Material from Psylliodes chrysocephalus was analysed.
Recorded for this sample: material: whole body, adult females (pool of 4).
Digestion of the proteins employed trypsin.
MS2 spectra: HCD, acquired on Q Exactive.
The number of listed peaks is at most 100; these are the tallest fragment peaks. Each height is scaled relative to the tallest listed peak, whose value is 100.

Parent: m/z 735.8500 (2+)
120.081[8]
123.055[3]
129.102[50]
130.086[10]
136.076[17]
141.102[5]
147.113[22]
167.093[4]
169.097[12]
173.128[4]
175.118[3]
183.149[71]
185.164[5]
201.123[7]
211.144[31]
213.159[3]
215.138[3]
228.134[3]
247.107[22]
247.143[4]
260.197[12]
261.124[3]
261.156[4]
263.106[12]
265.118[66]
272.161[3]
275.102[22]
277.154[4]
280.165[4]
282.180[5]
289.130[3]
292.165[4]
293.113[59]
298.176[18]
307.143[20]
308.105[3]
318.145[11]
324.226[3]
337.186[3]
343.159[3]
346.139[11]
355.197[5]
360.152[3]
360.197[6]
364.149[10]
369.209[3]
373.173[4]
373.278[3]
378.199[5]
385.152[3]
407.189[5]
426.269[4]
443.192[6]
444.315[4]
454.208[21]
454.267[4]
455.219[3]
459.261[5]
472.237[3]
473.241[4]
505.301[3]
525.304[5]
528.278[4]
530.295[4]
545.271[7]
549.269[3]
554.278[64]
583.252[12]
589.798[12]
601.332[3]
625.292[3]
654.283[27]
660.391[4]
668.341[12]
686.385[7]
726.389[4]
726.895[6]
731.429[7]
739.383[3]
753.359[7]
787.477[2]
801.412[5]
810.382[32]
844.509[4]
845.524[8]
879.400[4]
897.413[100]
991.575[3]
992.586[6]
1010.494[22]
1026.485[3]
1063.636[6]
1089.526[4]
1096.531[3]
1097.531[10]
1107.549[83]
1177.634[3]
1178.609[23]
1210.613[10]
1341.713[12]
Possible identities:
1) EYAPISGVAEFC[Carbamidomethyl]K - secure
Chemical formula: C66H99N15O21S | Calculated monoisotopic mass: 1469.6861 Da | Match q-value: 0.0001 | Organism: Psylliodes chrysocephalus
Fragment annotation: 120.081 -> immonium F; 129.102 -> y1-H2O; 130.086 -> y1-NH3; 136.076 -> immonium Y; 141.102 -> AP-CO internal; 147.113 -> y1; 169.097 -> AP internal; 173.128 -> IS-CO internal; 183.149 -> PI-CO internal; 201.123 -> IS internal; 211.144 -> PI internal; 228.134 -> GVA internal; 265.118 -> a2; 275.102 -> b2-H2O; 280.165 -> PIS-H2O internal; 282.180 -> API internal; 289.130 -> y2-H2O; 293.113 -> b2; 298.176 -> PIS internal; 307.143 -> y2; 308.105 -> FC[Carbamidomethyl] internal; 346.139 -> b3-H2O; 355.197 -> PISG internal; 364.149 -> b3; 443.192 -> b4-H2O; 454.208 -> y3; 454.267 -> PISGV internal; 525.304 -> PISGVA internal; 545.271 -> y10-H2O²⁺; 554.278 -> y10²⁺; 583.252 -> y4; 589.798 -> y11²⁺; 753.359 -> y6; 810.382 -> y7; 879.400 -> y8-H2O; 897.413 -> y8; 1010.494 -> y9; 1107.549 -> y10
Likely co-fragmented peptide: KYDAFLASEALIK, 2+, precursor 734.91. Ions: 260.197 -> y2; 292.165 -> b2; 373.278 -> y3; 407.189 -> b3; 444.315 -> y4; 660.391 -> y6; 731.429 -> y7; 844.509 -> y8; 991.575 -> y9; 1096.531 -> b10